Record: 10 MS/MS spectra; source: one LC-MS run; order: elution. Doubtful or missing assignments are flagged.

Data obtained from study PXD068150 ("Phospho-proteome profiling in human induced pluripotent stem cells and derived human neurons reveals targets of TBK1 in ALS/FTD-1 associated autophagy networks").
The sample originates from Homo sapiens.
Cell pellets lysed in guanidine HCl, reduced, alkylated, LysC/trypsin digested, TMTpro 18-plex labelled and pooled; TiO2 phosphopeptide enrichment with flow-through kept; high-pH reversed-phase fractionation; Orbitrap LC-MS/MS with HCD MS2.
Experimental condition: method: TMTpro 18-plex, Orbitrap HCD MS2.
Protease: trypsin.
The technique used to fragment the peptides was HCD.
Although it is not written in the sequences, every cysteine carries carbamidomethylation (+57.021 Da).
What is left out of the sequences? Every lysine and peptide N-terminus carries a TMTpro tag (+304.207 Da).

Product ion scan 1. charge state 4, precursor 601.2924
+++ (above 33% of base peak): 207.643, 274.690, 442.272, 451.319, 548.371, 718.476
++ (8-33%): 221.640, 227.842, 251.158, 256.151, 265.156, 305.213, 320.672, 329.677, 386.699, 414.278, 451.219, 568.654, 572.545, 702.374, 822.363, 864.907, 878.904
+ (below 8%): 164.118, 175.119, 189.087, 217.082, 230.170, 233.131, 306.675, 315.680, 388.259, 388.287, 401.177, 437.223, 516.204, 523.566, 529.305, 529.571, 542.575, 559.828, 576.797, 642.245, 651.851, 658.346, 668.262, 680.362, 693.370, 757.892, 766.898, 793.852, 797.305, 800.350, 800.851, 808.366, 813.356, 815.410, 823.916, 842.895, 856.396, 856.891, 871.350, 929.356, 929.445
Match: HSENETS(+79.97)DREDGLPK - 85% / HSENET(+79.97)SDREDGLPK - 15%
Modifications: phosphorylation on S7
Chemical formula: C84[13C]14H159N24[15N]4O39P
Monoisotopic mass: 2401.1408 Da
Measured neutral mass: 2401.140 Da
Residues the ladder does not order: T6-D8, R9-D11
Fragment assignments (top candidate): 189.087: internal SE-28, 217.082: internal SE, 221.640: b1^2, 256.151: b2-18^2, 265.156: b2^2, 274.690: y2^2, 305.213: whole tag, 320.672: b3-18^2, 329.677: b3^2, 386.699: b4^2, 401.177: internal DRE, 414.278: a1, 442.272: b1, 451.219: b5^2, 451.319: y1, 516.204: internal DRED, 529.305: b2, 548.371: y2, 559.828: y7^2, 576.797: precursor-98^4, 651.851: y9-98^2, 658.346: b3, 702.374: y10-98^2, 718.476: y4, 766.898: y11-98^2, 793.852: b11-98^2, 822.363: b12-98^2, 823.916: y12-98^2, 871.350: b12^2, 878.904: b13-98^2

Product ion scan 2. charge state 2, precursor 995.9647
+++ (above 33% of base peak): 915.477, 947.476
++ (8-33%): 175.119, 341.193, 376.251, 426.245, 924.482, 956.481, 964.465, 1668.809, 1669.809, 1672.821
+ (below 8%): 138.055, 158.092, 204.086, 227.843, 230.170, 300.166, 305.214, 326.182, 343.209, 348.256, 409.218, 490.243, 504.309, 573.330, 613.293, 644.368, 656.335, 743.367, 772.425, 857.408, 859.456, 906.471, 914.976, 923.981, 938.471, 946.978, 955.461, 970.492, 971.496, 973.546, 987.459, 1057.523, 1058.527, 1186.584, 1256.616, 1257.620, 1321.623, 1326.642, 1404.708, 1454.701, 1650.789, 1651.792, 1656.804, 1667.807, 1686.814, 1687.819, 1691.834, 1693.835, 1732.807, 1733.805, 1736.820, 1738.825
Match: AQS(+79.97)AQSINSTEM(+15.99)PAR - 85% / anything else - 15%
Modifications: phosphorylation on S3 and oxidation on M12
Chemical formula: C71[13C]7H133N22[15N]2O32PS
Monoisotopic mass: 1989.9152 Da
Measured neutral mass: 1989.915 Da
Residues the ladder does not order: S3-E11, P13-A14
Fragment assignments: 158.092: y1-17, 175.119: y1, 305.214: whole tag, 326.182: y3-17, 343.209: y3, 348.256: a1, 376.251: b1, 426.245: y4-64, 490.243: y4, 504.309: b2, 573.330: b3-98, 644.368: b4-98, 656.335: y6-64, 743.367: y7-64, 772.425: b5-98, 857.408: y8-64, 859.456: b6-98, 946.978: precursor-98^2, 970.492: y9-64, 971.496: y9-64 isotope, 987.459: precursor-17^2, 1057.523: y10-64, 1256.616: y12-64

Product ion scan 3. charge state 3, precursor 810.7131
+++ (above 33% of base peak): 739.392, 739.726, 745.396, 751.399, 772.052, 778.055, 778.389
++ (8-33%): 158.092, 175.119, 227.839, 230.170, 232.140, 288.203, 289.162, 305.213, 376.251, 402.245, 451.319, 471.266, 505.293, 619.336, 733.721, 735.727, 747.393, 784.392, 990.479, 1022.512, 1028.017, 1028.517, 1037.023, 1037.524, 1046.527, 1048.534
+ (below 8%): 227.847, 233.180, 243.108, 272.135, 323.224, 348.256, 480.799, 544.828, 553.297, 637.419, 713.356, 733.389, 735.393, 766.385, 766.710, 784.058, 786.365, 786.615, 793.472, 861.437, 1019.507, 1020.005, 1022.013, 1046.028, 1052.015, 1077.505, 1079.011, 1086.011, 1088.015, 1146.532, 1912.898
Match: AENQNESS(+79.97)QGKS(+79.97)IGGR - 90% / AENQNES(+79.97)SQGKS(+79.97)IGGR - 5%
Modifications: phosphorylation on S8 and phosphorylation on S12
Chemical formula: C80[13C]14H160N26[15N]4O40P2
Monoisotopic mass: 2429.1234 Da
Measured neutral mass: 2429.117 Da
Residues the ladder does not order: S8-S12
Fragment assignments (top candidate): 158.092: y1-17, 175.119: y1, 232.140: y2, 272.135: y3-17, 289.162: y3, 305.213: whole tag, 348.256: a1, 376.251: b1, 402.245: y4, 471.266: y5-98, 480.799: y7-98^2, 505.293: b2, 544.828: y8-98^2, 619.336: b3, 747.393: b4, 778.055: precursor-98^3, 778.389: precursor-98^3 isotope, 861.437: b5, 990.479: b6, 1077.505: b7, 1146.532: b8-98

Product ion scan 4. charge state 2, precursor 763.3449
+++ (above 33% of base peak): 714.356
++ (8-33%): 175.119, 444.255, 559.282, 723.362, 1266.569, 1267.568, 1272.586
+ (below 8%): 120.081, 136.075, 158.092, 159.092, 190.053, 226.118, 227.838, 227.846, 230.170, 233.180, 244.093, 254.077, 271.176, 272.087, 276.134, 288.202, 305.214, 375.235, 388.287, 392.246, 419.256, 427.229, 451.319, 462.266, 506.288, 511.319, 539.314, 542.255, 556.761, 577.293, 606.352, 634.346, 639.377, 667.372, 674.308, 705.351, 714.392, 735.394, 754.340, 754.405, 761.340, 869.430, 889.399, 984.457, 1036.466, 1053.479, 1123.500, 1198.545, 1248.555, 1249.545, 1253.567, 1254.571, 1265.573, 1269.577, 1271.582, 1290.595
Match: SFQSDDS(+79.97)SLR - 98%
Modifications: phosphorylation on S7
Chemical formula: C54[13C]7H98N15[15N]2O26P
Monoisotopic mass: 1524.6782 Da
Measured neutral mass: 1524.675 Da
Residues the ladder does not order: none
Fragment assignments: 120.081: F immonium, 158.092: y1-17, 175.119: y1, 271.176: y2-17, 276.134: internal FQ, 288.202: y2, 305.214: whole tag, 375.235: y3, 392.246: b1, 444.255: y4-98, 511.319: a2, 539.314: b2, 559.282: y5-98, 639.377: a3, 667.372: b3, 674.308: y6-98, 714.356: precursor-98^2, 754.340: precursor-18^2, 754.405: b4, 761.340: y7-98, 869.430: b5, 889.399: y8-98, 984.457: b6, 1036.466: y9-98, 1053.479: b7-98

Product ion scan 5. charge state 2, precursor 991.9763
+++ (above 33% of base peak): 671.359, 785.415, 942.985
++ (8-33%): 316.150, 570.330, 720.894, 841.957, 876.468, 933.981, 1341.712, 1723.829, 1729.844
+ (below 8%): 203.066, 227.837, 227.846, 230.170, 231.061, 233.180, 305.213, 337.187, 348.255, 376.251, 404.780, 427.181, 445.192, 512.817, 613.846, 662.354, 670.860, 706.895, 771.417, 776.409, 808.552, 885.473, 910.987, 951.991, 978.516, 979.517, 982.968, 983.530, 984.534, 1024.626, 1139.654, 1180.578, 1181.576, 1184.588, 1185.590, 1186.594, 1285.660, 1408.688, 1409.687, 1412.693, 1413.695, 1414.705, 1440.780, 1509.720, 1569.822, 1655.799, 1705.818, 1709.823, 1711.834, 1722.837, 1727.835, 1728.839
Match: AKSEDSDVELS(+79.97)D - 99%
Modifications: phosphorylation on S11
Chemical formula: C67[13C]14H134N15[15N]4O35P
Monoisotopic mass: 1981.9378 Da
Measured neutral mass: 1981.938 Da
Residues the ladder does not order: S3-E4, S11-D12
Fragment assignments: 203.066: y2-98, 305.213: whole tag, 316.150: y3-98, 348.255: a1, 376.251: b1, 445.192: y4-98, 613.846: b6^2, 662.354: b7-18^2, 671.359: b7^2, 720.894: b8^2, 776.409: b9-18^2, 785.415: b9^2, 808.552: b2, 841.957: b10^2, 876.468: b11-98^2, 942.985: precursor-98^2, 982.968: precursor-18^2, 1024.626: b4, 1139.654: b5, 1341.712: b7, 1440.780: b8, 1509.720: y11-98, 1569.822: b9

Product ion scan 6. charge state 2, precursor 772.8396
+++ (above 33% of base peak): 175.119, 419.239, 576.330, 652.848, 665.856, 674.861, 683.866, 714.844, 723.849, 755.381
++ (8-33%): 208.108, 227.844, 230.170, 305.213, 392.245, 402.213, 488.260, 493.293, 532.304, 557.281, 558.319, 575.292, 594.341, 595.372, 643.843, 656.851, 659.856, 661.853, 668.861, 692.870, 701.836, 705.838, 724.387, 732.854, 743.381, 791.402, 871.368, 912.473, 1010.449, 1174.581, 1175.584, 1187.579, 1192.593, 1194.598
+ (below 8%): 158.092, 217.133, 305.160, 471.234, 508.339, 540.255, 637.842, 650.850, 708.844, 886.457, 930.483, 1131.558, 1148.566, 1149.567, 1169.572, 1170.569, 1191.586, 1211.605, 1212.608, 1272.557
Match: STT(+79.97)PTSS(+79.97)PFR - 85% / STTPT(+79.97)SS(+79.97)PFR - 10%
Modifications: phosphorylation on T3 and phosphorylation on S7
Chemical formula: C54[13C]7H100N14[15N]2O26P2
Monoisotopic mass: 1543.6645 Da
Measured neutral mass: 1543.665 Da
Residues the ladder does not order: P4-S7, P8-F9
Fragment assignments (top candidate): 158.092: y1-17, 175.119: y1, 305.160: y2-17, 305.213: whole tag, 392.245: b1, 402.213: y3-17, 419.239: y3, 488.260: y4-98, 493.293: b2, 575.292: y5-98, 576.330: b3-98, 723.849: precursor-98^2, 871.368: y7

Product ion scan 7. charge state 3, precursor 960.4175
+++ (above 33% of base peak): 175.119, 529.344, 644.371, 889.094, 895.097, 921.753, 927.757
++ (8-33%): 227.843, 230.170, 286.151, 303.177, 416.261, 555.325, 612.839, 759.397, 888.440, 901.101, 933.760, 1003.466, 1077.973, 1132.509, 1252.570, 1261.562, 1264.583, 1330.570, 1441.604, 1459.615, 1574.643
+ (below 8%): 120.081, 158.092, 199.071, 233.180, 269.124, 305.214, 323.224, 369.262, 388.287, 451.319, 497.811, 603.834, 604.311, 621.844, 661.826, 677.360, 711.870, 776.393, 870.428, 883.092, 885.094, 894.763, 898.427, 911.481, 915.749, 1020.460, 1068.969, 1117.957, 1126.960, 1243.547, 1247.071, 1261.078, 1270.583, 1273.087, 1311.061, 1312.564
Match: KTSS(+79.97)DDES(+79.97)EEDEDDLLQR - 40% / KTS(+79.97)SDDES(+79.97)EEDEDDLLQR - 40% / KT(+79.97)SSDDES(+79.97)EEDEDDLLQR - 20%
Measured neutral mass: 2878.231 Da
Fragment assignments (top candidate): 158.092: y1-17, 175.119: y1, 286.151: y2-17, 303.177: y2, 305.214: whole tag, 369.262: b1^2, 416.261: y3, 497.811: b4-98^2, 529.344: y4, 555.325: b5-98^2, 604.311: b5^2, 612.839: b6-98^2, 644.371: y5, 661.826: b6^2, 677.360: b7-98^2, 759.397: y6, 870.428: y7-18, 888.440: y7, 927.757: precursor-98^3, 1003.466: y8, 1126.960: b14-98^2, 1132.509: y9, 1243.547: y10-18, 1261.562: y10, 1330.570: y11-98, 1459.615: y12-98, 1574.643: y13-98

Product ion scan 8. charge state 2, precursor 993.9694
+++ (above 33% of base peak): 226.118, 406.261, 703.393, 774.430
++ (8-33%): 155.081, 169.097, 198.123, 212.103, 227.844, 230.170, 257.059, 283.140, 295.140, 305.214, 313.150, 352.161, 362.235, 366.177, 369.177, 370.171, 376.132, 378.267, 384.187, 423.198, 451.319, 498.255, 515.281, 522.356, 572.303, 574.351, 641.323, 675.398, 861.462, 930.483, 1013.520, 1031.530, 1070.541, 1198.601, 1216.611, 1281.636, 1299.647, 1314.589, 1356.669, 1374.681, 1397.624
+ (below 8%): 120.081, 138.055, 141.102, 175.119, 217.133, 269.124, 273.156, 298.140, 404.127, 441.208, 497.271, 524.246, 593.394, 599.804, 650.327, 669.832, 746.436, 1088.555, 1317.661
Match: TPAEASS(+79.97)TGQTGPQSAL - 85% / TPAEASST(+79.97)GQTGPQSAL - 15%
Modifications: phosphorylation on S7
Chemical formula: C73[13C]7H133N20[15N]2O34P
Monoisotopic mass: 1985.9268 Da
Measured neutral mass: 1985.924 Da
Residues the ladder does not order: P2-A3, S7-Q10, P13-L17
Fragment assignments (top candidate): 141.102: internal PA-28, 155.081: internal GP, 169.097: internal PA, 198.123: internal PQ-28, 226.118: internal PQ, 283.140: internal GPQ, 295.140: internal PQS-18, 298.140: internal PAE, 305.214: whole tag, 313.150: internal PQS, 369.177: internal PAEA, 370.171: internal GPQS, 378.267: a1, 384.187: internal QTGP, 406.261: b1, 497.271: y5-18, 498.255: y5-17, 515.281: y5, 572.303: y6, 574.351: b3, 675.398: a4, 703.393: b4, 746.436: a5, 774.430: b5, 861.462: b6, 930.483: b7-98, 1031.530: b8-98, 1088.555: b9-98, 1216.611: b10-98, 1314.589: b10, 1317.661: b11-98, 1374.681: b12-98, 1397.624: b11-18

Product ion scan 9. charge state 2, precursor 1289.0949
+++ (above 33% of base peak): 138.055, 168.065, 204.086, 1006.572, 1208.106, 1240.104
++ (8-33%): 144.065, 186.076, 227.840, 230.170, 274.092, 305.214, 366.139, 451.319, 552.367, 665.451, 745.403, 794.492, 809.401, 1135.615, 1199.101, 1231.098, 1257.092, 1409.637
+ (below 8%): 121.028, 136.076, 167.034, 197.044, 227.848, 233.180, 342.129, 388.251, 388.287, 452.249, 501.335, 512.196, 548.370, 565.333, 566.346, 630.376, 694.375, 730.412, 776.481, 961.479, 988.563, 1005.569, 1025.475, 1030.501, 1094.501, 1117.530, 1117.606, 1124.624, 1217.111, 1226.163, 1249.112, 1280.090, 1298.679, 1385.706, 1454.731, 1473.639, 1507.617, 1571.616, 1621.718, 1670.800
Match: M(+15.99)LEDSES(+79.97)SYEPDELTK - 95%
Modifications: oxidation on M1 and phosphorylation on S7
Chemical formula: C94[13C]14H172N19[15N]4O44PS
Monoisotopic mass: 2576.1738 Da
Measured neutral mass: 2576.175 Da
Residues the ladder does not order: S5-E6, P11-D12
Fragment assignments: 136.076: Y immonium, 305.214: whole tag, 342.129: internal EPD, 451.319: y1, 452.249: b1, 501.335: b2-64, 552.367: y2, 565.333: b2, 630.376: b3-64, 665.451: y3, 694.375: b3, 745.403: b4-64, 776.481: y4-18, 794.492: y4, 809.401: b4, 961.479: b6-64, 988.563: y6-18, 1006.572: y6, 1025.475: b6, 1094.501: b7-98, 1117.606: y7-18, 1135.615: y7, 1240.104: precursor-98^2, 1257.092: precursor-64^2, 1280.090: precursor-18^2, 1298.679: y8, 1385.706: y9, 1454.731: y10-98, 1473.639: b10-98, 1507.617: b10-64, 1571.616: b10, 1670.800: y12-98

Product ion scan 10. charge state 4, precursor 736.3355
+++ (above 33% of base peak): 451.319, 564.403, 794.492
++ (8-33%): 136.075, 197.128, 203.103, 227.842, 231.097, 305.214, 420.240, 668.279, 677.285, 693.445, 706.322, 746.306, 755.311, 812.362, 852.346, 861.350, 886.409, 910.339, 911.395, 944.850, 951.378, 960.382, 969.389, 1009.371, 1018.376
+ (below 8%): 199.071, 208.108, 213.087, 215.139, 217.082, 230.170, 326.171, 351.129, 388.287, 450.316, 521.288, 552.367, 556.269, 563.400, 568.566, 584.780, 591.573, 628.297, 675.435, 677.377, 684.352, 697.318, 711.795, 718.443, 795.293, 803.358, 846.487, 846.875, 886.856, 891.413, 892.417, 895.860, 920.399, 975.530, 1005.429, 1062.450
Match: DTYSDRS(+79.97)GSS(+79.97)SPDSEITELK - 45% / DTYSDRS(+79.97)GSSS(+79.97)PDSEITELK - 30% / DTYSDRS(+79.97)GS(+79.97)SSPDSEITELK - 10%
Measured neutral mass: 2941.313 Da
Fragment assignments (top candidate): 136.075: Y immonium, 197.128: internal IT-18, 199.071: internal SE-18, 203.103: internal TE-28, 213.087: internal PD, 215.139: internal IT, 217.082: internal SE, 231.097: internal TE, 305.214: whole tag, 420.240: b1, 451.319: y1, 521.288: b2, 556.269: b7-98^2, 564.403: y2, 584.780: b8-98^2, 628.297: b9-98^2, 668.279: b9-18^2, 675.435: y3-18, 677.285: b9^2, 684.352: b3, 693.445: y3, 711.795: b10-98^2, 755.311: b11-98^2, 794.492: y4, 795.293: b11-18^2, 861.350: b13-98^2, 886.409: b5, 910.339: b13^2, 944.850: b14-18^2, 969.389: b15-98^2, 1009.371: b15-18^2, 1018.376: b15^2